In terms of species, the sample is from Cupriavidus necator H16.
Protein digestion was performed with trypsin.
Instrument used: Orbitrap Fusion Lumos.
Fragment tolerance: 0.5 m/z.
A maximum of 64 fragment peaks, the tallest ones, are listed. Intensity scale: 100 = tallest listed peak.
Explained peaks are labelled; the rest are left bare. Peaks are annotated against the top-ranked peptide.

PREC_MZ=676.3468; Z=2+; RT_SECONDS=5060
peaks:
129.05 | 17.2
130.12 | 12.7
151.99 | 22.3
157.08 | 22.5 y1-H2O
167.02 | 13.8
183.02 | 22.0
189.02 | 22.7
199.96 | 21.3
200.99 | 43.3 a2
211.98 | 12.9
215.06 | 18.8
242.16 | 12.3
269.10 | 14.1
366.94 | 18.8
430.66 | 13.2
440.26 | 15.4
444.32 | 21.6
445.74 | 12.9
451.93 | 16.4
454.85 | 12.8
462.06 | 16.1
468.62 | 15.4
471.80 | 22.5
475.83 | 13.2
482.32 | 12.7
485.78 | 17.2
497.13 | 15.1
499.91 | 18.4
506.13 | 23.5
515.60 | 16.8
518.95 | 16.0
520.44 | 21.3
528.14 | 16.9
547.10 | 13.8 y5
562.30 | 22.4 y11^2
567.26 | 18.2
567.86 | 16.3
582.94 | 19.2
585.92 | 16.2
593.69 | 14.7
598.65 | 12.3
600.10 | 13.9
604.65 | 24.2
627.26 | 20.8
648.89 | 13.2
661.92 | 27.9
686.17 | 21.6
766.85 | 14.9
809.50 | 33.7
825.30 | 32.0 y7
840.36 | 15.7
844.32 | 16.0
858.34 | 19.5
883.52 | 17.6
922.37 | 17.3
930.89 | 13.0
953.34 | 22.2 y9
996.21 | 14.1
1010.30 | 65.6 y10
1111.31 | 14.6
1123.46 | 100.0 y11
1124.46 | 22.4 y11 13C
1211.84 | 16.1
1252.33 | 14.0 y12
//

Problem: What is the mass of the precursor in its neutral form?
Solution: The neutral mass is 1350.679 Da, from (m/z − 1.00728) × 2.

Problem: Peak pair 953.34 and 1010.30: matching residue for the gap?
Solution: Peak-to-peak difference 56.96; matches glycine (G), residue mass 57.02.

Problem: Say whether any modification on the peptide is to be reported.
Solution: No, nothing to report.

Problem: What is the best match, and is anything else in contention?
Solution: VELGGADYSTLAR
Est. probability: 95%
Close rivals: none

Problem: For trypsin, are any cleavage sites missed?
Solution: None present.

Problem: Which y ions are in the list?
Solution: y5, y7, y9, y10, y11 and y12.

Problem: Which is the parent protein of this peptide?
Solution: Efflux pump membrane transporter (acrB7b, Q0K5D5), residues 268 to 280.